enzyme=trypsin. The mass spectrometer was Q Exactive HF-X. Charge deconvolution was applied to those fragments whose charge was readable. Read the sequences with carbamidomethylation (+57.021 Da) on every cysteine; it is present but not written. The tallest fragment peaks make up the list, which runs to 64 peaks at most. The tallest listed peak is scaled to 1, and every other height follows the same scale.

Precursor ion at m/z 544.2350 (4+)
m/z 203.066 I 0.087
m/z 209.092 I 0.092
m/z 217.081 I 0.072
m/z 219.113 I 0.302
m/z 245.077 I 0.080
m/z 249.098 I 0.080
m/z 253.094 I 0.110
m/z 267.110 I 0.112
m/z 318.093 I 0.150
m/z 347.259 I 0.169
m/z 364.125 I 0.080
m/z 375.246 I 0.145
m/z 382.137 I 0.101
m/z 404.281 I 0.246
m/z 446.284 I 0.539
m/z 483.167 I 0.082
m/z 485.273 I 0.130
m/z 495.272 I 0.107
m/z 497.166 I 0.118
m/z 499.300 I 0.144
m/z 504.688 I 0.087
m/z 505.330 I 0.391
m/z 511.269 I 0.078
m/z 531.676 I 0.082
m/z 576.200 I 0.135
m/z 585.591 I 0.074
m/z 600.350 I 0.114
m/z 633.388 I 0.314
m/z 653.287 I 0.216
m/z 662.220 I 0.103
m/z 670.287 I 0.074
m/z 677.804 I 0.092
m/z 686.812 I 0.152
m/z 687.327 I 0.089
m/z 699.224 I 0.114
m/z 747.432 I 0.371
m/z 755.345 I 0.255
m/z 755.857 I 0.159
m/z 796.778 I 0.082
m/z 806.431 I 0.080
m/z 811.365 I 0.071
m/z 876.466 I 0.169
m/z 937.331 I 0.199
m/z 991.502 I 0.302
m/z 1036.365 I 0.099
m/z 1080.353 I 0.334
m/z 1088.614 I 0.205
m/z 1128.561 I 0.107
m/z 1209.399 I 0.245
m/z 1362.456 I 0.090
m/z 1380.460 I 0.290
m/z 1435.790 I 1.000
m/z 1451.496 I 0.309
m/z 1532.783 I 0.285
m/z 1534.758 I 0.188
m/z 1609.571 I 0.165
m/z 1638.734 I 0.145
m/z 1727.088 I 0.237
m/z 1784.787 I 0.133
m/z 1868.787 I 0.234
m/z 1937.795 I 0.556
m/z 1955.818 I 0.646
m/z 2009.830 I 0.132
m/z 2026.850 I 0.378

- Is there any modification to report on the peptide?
  Yes, record a SILAC label on K20.

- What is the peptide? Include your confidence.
  FASDDEHDEHDENGATGPVK[Label:2H(4)]
Conf.: very strong
Close rivals: none found

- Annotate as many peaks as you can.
  1955.82 [y_18]; 1937.80 [y_18-H2O]; 505.33 [y_5]; 2026.85 [y_19]; 747.43 [y_8]; 633.39 [y_7]; 219.11 [b_2]; 991.50 [y_10]; 755.35 [y_14++]; 404.28 [y_4]; 1868.79 [y_17]; 876.47 [y_9]; 347.26 [y_3]; 686.81 [y_13++]; 318.09 [internal-SDD]; 1638.73 [y_15]; 2009.83 [y_19-NH3]; 497.17 [internal-DDEH]; 267.11 [internal-EH]; 253.09 [internal-HD]; 1128.56 [y_11]; 382.14 [internal-DEH]; 203.07 [internal-SD]; 245.08 [internal-DE]; 249.10 [internal-EH-H2O]; 364.13 [internal-DEH-H2O]; 217.08 [internal-DE-CO]

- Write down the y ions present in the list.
  y3, y4, y5, y7, y8, y9, y10, y11, y13, y14, y15, y17, y18 and y19.

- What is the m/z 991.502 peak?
  Peak m/z 991.502 -> y_10: the last 10 residues (DENGATGPVK), charge 1+.